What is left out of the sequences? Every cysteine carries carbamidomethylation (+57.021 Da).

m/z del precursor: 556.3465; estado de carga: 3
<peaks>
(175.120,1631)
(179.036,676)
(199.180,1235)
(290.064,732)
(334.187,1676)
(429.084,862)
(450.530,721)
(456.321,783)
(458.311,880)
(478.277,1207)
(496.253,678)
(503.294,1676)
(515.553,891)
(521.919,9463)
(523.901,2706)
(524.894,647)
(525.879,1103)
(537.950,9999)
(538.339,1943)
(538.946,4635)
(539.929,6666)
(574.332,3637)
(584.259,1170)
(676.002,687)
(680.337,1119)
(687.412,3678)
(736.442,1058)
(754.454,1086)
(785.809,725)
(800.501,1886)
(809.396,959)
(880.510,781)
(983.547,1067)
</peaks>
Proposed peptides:
#1 QLGVLTAALLIANLTR 0.90
Elemental formula: C75H135N21O21
Calculated monoisotopic mass: 1666.0141 Da
Bonds covered: 6 of 15
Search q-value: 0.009
Source protein: Rhodanese domain-containing protein (CHLRE_05g247450v5, A0A2K3DS48)
Position in protein: 518-533
Protein's organism: Chlamydomonas reinhardtii
Measured neutral mass: 1666.018 Da
Order taken from the database: Q1-A8, N13-T15
Peak annotations:
<peaks>
(175.120,1631) [y(1)]
(179.036,676) [unassigned]
(199.180,1235) [unassigned]
(290.064,732) [unassigned]
(334.187,1676) [unassigned]
(429.084,862) [unassigned]
(450.530,721) [unassigned]
(456.321,783) [unassigned]
(458.311,880) [unassigned]
(478.277,1207) [unassigned]
(496.253,678) [unassigned]
(503.294,1676) [y(4)]
(515.553,891) [unassigned]
(521.919,9463) [unassigned]
(523.901,2706) [unassigned]
(524.894,647) [unassigned]
(525.879,1103) [unassigned]
(537.950,9999) [unassigned]
(538.339,1943) [unassigned]
(538.946,4635) [unassigned]
(539.929,6666) [unassigned]
(574.332,3637) [y(5)]
(584.259,1170) [unassigned]
(676.002,687) [unassigned]
(680.337,1119) [unassigned]
(687.412,3678) [y(6)]
(736.442,1058) [b(8)-H2O]
(754.454,1086) [b(8)]
(785.809,725) [unassigned]
(800.501,1886) [y(7)]
(809.396,959) [unassigned]
(880.510,781) [unassigned]
(983.547,1067) [unassigned]
</peaks>

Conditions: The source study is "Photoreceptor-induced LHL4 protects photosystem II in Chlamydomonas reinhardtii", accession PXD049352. The analysed material came from Chlamydomonas reinhardtii. Peptides were generated by digestion with trypsin. The mass spectrometer was Orbitrap Exploris 480.